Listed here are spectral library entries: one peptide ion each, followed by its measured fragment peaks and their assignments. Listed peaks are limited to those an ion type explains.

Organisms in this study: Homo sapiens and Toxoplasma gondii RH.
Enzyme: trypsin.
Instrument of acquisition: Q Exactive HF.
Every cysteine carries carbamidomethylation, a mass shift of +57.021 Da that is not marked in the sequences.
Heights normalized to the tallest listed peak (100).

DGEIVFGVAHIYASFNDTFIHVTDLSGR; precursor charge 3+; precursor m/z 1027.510
110.072	2	imm. H
120.081	2	imm. F
173.056	1	b2
175.120	2	y1
209.104	1	int(AH)
243.135	1	int(EI)
251.151	2	int(HI)
274.103	1	a3
300.156	2	int(GEI)
302.099	16	b3
387.188	2	a4
415.183	11	b4
432.258	15	y4
442.734	10	y8 2+
499.273	3	y9 2+
514.251	5	b5
547.292	4	y5
648.334	30	y6
718.338	8	b7
747.401	47	y7
884.463	100	y8
888.463	8	b9
890.450	8	y16 2+
997.538	38	y9
1144.617	18	y10
1245.659	21	y11
1474.723	21	y13
1708.812	48	y15
Conf.: 99%

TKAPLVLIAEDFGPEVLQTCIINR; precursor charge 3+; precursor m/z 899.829
120.081	2	imm. F
175.120	4	y1
284.124	3	int(GPE)
289.163	3	y2
298.214	5	int(LIA)
310.213	3	int(PLV)
326.173	5	int(PEV)
402.246	4	y3
423.297	4	int(PLVL)
536.380	4	int(PLVLI)
610.398	3	b6
675.363	10	y5
723.478	8	b7
776.412	60	y6
831.408	43	y14 2+
836.557	8	b8
887.444	26	y7-NH3
904.472	90	y7
1017.559	100	y8
1116.610	33	y9
1342.735	17	y11
1399.729	23	y12
1661.809	82	y14
Conf.: 99%

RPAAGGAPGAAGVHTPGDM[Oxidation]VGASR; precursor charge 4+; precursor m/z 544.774
110.072	6	imm. H
158.093	2	y1-NH3
175.120	8	y1
216.100	2	int(GAS)
226.118	7	int(GAP)
240.137	1	int(PAA)
257.126	1	int(AAGG)
262.149	1	y2
270.108	2	int(PGD)
291.161	2	b7 2+
297.157	3	int(PAAG)
308.173	2	b3-NH3
333.188	2	y3
354.179	3	int(PAAGG)
390.210	20	y4
395.206	4	b10-NH3 2+
421.212	6	y9-CH4SO 2+
453.210	4	y9 2+
482.287	8	a6
489.276	10	y5
510.279	47	b6
553.321	90	a7
563.760	5	y11-NH3 2+
581.318	100	b7
613.287	6	y12-NH3 2+
636.317	12	y6
676.822	15	y14-H2O 2+
717.860	35	y16-CH4SO 2+
735.393	43	b9
749.855	27	y16 2+
806.424	15	b10
841.418	95	y9-CH4SO
905.418	97	y9
1006.469	15	y10
Conf.: 99%

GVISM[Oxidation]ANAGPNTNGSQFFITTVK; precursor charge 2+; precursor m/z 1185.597
235.075	2	int(SM[Oxidation])
246.182	1	y2
306.111	1	int(SM[Oxidation]A)
339.205	1	b4-H2O
347.229	3	y3
357.214	1	b4
420.152	2	int(SM[Oxidation]AN)
427.197	2	int(PNTN)
448.277	15	y4
484.216	1	int(PNTNG)
486.239	2	b5-H2O
511.285	3	b6-CH4SO
547.295	1	a6
557.268	1	b6-H2O
561.362	8	y5
575.289	2	b6
672.303	2	b7-NH3
689.334	1	b7
708.433	12	y6
743.343	5	b8-NH3
753.386	4	b9-CH4SO
760.364	4	b8
800.368	2	b9-NH3
817.394	2	b9
855.502	13	y7
983.558	7	y8
1070.587	3	y9
1127.608	24	y10
1241.656	16	y11
1342.708	25	y12
1536.777	11	y14-NH3
1553.797	60	y14
1593.796	15	y15-NH3
1610.820	100	y15
1681.850	35	y16
Conf.: 99%

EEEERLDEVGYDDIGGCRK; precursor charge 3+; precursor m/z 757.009
129.103	2	y1-H2O
136.076	7	imm. Y
241.082	2	b2-H2O
245.077	2	int(DE)
289.149	2	y5 2+
336.120	2	int(GYD)
345.690	7	y6 2+
394.126	3	int(YDD)
403.204	4	y7 2+
460.719	5	y8 2+
514.263	2	int(ERLD)
515.724	3	b8 2+
520.266	8	y4
542.251	8	y9 2+
560.265	6	y5-NH3
570.760	8	y10 2+
577.289	70	y5
620.294	4	y11 2+
690.373	36	y6
751.005	8	prec-H2O 3+
768.355	7	b6-H2O
805.402	39	y7
883.381	26	b7-H2O
901.393	37	b7
920.428	63	y8
996.956	12	y17-H2O 2+
1005.961	7	y17 2+
1006.460	12	y17 2+ 13C
1012.421	56	b8-H2O
1030.433	100	b8
1083.496	26	y9
1111.495	22	b9-H2O
1122.512	10	y10-H2O
1129.504	42	b9
1140.514	80	y10
1168.517	29	b10-H2O
1186.528	94	b10
1464.615	15	b12
1579.647	59	b13
Conf.: 99%